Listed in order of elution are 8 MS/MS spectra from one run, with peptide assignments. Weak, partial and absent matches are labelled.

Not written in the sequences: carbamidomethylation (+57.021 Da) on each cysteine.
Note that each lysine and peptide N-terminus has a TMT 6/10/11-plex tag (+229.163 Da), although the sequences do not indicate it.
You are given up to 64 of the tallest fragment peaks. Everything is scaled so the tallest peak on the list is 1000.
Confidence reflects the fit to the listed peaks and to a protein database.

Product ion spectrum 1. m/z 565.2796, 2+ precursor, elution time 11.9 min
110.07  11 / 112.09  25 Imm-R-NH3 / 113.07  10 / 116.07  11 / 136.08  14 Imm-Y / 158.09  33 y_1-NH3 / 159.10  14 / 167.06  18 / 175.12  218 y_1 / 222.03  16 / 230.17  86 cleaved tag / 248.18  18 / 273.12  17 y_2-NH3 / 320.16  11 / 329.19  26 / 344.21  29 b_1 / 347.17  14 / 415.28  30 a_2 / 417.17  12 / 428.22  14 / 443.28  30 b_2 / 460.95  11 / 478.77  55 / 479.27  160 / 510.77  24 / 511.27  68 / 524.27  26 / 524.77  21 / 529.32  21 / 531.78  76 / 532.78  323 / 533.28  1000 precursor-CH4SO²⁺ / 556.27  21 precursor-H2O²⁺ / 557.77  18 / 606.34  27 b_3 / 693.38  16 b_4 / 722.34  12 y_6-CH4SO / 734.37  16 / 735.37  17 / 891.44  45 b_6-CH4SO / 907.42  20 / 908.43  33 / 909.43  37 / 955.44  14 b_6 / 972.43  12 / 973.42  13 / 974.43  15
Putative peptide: NVYSM(+15.99)DR
Conf.: 0.99
Lower-ranked matches: none found
PTMs: oxidation on M5
Explained intensity: 59%
Observed mass: 1128.545 Da

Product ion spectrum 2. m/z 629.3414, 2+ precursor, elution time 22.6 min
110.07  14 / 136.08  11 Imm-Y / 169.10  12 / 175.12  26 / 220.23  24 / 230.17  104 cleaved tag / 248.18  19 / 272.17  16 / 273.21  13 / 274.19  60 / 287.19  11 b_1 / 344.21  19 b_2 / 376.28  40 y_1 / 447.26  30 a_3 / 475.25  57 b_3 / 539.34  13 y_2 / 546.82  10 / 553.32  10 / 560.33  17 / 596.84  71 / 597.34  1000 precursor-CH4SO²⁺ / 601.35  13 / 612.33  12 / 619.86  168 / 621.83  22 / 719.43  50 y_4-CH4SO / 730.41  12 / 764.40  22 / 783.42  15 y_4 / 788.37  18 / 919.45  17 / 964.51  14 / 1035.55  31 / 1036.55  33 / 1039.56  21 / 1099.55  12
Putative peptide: GGMPM(+15.99)YK
Conf.: 0.90
Lower-ranked matches: none found
PTMs: oxidation on M5
Explained intensity: 66%
Observed mass: 1256.668 Da

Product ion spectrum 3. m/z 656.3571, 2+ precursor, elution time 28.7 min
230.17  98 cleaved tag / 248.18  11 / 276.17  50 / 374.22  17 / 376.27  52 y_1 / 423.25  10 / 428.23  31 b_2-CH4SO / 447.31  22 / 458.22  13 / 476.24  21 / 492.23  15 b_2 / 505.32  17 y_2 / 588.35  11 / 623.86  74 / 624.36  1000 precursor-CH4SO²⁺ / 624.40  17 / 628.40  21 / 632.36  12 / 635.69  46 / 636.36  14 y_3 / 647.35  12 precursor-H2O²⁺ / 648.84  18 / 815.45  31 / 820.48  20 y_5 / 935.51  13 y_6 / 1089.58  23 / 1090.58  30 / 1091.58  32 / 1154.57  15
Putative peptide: M(+15.99)DAIMEK
Conf.: 0.90
Lower-ranked matches: none found
PTMs: oxidation on M1
Explained intensity: 73%
Observed mass: 1310.700 Da

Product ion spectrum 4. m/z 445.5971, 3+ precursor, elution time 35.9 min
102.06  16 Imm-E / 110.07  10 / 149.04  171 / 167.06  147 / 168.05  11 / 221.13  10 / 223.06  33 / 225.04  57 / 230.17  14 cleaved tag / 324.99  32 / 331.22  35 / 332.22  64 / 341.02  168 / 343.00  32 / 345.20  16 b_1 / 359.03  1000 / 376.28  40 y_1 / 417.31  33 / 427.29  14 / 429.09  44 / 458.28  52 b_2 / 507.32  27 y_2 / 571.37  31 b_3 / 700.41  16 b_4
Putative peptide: DLIEQMK
Conf.: 0.90
Lower-ranked matches: none found
PTMs: only the fixed ones
Explained intensity: 10%
Observed mass: 1333.769 Da

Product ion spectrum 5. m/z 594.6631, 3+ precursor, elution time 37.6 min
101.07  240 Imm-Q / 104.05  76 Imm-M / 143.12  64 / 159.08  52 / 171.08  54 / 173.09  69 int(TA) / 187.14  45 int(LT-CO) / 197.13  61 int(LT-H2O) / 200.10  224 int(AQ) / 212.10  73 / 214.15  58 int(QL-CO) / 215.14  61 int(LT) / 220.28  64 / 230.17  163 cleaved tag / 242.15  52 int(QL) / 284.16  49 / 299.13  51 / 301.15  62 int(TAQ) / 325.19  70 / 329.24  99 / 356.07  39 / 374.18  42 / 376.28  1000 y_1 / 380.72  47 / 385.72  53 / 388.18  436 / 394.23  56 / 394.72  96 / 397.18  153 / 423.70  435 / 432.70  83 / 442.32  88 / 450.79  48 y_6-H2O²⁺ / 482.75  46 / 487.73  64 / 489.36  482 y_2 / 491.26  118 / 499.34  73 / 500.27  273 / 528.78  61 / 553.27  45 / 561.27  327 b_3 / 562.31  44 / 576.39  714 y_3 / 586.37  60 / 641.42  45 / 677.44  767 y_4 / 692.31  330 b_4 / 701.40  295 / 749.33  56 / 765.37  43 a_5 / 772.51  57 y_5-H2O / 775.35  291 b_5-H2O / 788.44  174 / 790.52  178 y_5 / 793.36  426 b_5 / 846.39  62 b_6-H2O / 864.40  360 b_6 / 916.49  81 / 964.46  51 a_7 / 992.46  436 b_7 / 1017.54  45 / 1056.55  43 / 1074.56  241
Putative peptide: DTDMTAQLTSIK
Conf.: 0.99
Lower-ranked matches: none found
PTMs: only the fixed ones
Explained intensity: 63%
Observed mass: 1780.967 Da

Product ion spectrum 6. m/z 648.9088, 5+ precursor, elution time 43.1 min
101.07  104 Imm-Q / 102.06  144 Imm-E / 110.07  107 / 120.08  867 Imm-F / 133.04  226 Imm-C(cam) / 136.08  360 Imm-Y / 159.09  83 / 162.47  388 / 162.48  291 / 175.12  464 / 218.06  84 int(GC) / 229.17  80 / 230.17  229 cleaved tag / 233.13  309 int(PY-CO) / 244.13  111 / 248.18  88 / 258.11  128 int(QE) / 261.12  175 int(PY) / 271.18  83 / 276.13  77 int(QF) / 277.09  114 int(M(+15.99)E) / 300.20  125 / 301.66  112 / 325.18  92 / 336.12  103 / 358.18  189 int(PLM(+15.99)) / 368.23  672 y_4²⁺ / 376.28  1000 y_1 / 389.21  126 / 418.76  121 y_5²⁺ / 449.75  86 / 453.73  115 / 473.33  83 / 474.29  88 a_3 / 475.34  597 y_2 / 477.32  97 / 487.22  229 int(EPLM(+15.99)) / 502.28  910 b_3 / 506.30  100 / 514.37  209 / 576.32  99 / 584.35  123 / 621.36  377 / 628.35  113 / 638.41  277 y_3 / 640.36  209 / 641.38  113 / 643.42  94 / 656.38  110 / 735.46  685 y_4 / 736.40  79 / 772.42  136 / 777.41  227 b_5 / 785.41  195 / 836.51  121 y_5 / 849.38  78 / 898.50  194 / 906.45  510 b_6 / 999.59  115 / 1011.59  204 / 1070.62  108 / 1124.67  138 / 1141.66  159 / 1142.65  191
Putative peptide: GSQFQEPLM(+15.99)EFSGACSGCGETPYVK
Conf.: 0.90
Lower-ranked matches: none found
PTMs: oxidation on M9
Explained intensity: 59%
Observed mass: 3239.508 Da

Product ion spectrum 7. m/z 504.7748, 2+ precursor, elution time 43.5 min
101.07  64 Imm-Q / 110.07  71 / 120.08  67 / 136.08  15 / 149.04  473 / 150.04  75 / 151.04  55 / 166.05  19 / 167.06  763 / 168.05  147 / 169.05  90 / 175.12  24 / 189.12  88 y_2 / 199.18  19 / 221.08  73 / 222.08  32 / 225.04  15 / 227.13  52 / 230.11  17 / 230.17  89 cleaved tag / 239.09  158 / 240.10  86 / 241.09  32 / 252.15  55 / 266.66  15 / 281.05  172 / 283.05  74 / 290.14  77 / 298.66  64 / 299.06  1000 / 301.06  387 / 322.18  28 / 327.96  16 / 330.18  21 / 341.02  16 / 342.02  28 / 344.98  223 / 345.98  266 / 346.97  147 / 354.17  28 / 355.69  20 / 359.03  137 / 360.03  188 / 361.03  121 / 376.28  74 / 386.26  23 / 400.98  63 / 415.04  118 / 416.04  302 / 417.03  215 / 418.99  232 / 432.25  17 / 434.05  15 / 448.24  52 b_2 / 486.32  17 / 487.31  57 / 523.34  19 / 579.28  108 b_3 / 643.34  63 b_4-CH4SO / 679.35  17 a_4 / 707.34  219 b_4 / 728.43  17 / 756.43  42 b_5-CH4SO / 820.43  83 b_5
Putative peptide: M(+15.99)AMQLLG
Conf.: 0.65
Lower-ranked matches: MAM(+15.99)QLLG, 0.25
Observed mass: 1007.535 Da

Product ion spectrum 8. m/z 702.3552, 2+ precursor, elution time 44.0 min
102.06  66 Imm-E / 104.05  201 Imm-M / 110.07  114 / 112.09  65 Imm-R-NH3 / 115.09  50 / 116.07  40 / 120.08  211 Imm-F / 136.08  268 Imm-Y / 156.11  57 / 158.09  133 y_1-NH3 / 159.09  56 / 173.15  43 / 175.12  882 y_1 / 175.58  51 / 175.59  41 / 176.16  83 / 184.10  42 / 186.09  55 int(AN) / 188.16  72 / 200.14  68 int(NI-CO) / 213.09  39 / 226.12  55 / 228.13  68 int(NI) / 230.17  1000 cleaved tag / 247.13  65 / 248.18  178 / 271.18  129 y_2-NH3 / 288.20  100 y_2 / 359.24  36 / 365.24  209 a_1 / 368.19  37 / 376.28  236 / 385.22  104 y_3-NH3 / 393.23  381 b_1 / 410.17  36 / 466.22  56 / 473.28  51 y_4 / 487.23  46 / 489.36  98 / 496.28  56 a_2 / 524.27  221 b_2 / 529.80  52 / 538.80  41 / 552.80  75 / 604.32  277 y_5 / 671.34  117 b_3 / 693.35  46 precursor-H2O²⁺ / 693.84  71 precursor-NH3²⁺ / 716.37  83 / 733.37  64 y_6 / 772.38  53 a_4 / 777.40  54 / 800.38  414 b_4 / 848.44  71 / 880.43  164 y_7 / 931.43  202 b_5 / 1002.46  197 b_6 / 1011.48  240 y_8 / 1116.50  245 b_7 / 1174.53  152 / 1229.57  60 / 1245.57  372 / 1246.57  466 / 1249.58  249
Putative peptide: YMFEMANIR
Conf.: 0.99
Lower-ranked matches: none found
PTMs: only the fixed ones
Explained intensity: 66%
Observed mass: 1402.696 Da

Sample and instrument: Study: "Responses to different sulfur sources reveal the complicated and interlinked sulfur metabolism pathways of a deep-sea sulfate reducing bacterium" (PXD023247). The origin of the sample is Oceanidesulfovibrio marinus. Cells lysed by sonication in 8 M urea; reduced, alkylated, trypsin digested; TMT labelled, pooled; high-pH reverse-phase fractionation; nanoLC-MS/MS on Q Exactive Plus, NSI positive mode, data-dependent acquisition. Sample details: run type: fraction series; strain: CS1; material: cells. Digestion was done with trypsin. For these measurements the instrument was Q Exactive Plus and fragmentation was done by HCD.